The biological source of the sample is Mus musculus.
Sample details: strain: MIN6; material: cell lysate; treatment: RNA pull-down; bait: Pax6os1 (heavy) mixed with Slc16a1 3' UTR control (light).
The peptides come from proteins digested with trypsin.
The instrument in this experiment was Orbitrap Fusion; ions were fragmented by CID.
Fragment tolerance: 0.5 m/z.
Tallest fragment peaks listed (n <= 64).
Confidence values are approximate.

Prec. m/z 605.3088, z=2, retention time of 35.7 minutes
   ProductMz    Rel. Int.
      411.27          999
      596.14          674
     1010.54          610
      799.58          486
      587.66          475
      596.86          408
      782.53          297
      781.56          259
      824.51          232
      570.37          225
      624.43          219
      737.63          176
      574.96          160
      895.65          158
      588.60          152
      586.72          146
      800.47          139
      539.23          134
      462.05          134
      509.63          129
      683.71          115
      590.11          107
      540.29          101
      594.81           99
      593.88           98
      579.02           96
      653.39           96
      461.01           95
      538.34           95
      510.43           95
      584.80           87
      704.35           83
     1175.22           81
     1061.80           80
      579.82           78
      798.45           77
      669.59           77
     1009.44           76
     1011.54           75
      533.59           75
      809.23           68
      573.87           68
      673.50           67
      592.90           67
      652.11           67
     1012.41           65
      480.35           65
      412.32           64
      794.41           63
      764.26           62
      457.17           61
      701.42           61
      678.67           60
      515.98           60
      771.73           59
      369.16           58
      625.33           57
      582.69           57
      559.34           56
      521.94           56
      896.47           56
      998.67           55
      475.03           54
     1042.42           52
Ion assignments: 411.27: y3 +PER[+10.0083]; 624.43: y5 +NV; 737.63: y6 +L; 824.51: y7 +S; 895.65: y8 +A; 1010.54: y9 +D; 799.58: b8; 369.16: b4-NH3; 781.56: b8-H2O; 782.53: b8-NH3; 596.14: precursor-H2O++; 412.32: y3 13C; 625.33: y5 13C; 800.47: b8 13C; 1011.54: y9 13C
Sequence: AQDASLNVPER[+10.0083] (99%)
Mods: a heavy SILAC label on R11 | Calculated mass: 1208.6025 Da | Bond coverage: 6 of 10 | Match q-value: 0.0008 | Stretches of unproven order: A1-Q2, N7-V8, P9-R11